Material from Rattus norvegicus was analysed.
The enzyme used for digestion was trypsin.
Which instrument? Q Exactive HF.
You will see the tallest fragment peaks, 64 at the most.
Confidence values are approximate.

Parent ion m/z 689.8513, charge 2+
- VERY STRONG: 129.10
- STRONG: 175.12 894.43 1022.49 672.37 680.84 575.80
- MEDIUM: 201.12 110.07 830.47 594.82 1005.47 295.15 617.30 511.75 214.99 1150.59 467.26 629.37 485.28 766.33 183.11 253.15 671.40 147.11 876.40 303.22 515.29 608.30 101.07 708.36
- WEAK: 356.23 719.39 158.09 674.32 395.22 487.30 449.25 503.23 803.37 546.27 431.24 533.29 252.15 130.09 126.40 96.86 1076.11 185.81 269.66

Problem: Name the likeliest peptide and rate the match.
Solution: EVKQGEEFERK
P(correct): 99%

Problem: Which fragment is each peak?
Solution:
129.10 y1-H2O
894.43 y7
1022.49 y8
680.84 precursor-H2O 2+
575.80 y9 2+
201.12 a2
511.75 y8 2+
1150.59 y9
467.26 b4-H2O
485.28 b4
147.11 y1
303.22 y2
101.07 imm Q
708.36 y5
356.23 int(VKQ)
503.23 y8-NH3 2+
130.09 y1-NH3

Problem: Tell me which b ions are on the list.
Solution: b4.